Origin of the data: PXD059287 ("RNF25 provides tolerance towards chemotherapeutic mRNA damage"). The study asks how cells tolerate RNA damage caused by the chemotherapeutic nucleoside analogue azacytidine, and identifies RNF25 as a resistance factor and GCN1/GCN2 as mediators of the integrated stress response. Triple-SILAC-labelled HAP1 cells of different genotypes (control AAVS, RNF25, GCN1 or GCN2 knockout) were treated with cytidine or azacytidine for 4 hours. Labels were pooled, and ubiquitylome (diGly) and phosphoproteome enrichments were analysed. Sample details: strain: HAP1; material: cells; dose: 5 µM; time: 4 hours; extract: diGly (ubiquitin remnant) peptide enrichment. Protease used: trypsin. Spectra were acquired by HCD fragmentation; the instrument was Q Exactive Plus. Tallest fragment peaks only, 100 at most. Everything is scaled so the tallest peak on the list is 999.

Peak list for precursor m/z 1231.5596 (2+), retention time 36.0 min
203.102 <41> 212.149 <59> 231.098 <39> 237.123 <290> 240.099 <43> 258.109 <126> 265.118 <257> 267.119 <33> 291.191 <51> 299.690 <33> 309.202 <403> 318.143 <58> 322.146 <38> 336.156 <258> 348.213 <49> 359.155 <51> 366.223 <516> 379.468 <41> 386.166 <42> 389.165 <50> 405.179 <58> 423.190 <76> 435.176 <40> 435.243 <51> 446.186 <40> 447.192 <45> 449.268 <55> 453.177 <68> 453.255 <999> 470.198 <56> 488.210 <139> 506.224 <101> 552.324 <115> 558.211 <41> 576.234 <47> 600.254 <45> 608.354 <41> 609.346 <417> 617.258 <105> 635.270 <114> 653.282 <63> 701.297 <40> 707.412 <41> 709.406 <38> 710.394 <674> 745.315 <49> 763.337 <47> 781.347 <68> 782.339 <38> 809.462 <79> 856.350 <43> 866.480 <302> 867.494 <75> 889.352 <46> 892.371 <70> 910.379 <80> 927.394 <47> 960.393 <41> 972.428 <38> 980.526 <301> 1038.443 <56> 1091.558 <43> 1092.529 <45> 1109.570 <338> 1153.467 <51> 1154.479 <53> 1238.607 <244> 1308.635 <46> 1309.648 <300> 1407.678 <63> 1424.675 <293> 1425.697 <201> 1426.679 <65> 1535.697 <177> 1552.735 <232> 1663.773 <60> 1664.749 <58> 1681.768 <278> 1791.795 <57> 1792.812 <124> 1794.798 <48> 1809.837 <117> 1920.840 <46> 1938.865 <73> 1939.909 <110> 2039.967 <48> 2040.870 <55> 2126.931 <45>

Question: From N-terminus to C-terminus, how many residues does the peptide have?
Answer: Residues: 24.

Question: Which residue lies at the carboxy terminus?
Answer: Lysine, written K.

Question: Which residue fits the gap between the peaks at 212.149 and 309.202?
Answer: Gap of 97.053 observed, consistent with residue mass 97.053 for proline (P).

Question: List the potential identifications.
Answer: {"TYASTEQEQDAEENGVTGVSGPGK[+8.0142]": "confident"}

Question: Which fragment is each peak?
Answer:
- y5, 453.255
- y8, 710.394
- y4, 366.223
- y7, 609.346
- y3, 309.202
- y12, 1109.570
- y10, 866.480
- y11, 980.526
- y14, 1309.648
- y15, 1424.675
- a2, 237.123
- y17, 1681.768
- b3, 336.156
- b2, 265.118
- y13, 1238.607
- y16, 1552.735
- y16-NH3, 1535.697
- int EQ, 258.109
- y18-NH3, 1792.812
- y18, 1809.837
- y6, 552.324
- b6-H2O, 635.270
- b5-H2O, 506.224
- b8, 910.379
- y9, 809.462
- b4, 423.190
- y19, 1938.865
- b8-H2O, 892.371
- b6, 653.282
- y17-H2O, 1663.773
- y2, 212.149
- b3-H2O, 318.143
- b4-H2O, 405.179
- y17-NH3, 1664.749
- b9, 1038.443
- b10 isotope, 1154.479
- b10, 1153.467
- int TEQ, 359.155
- y3-H2O, 291.191
- y5-H2O, 435.243
- int ASTE, 389.165
- y4-H2O, 348.213
- int EQ-H2O, 240.099
- y12-H2O, 1091.558
- int QEQ, 386.166
- int TE-CO, 203.102
- int STEQ, 446.186
- int TE, 231.098

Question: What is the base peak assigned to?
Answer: m/z 453.255 corresponds to y5, i.e. the last 5 residues (SGPGK), charge 1+.

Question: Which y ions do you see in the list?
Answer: y2, y3, y4, y5, y6, y7, y8, y9, y10, y11, y12, y13, y14, y15, y16, y17, y18 and y19.

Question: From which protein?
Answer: Multidrug resistance-associated protein 1 (ABCC1, P33527), residues 868 to 891.

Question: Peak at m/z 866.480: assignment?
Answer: m/z 866.480 is identified as y10, representing the last 10 residues (GVTGVSGPGK), charge 1+.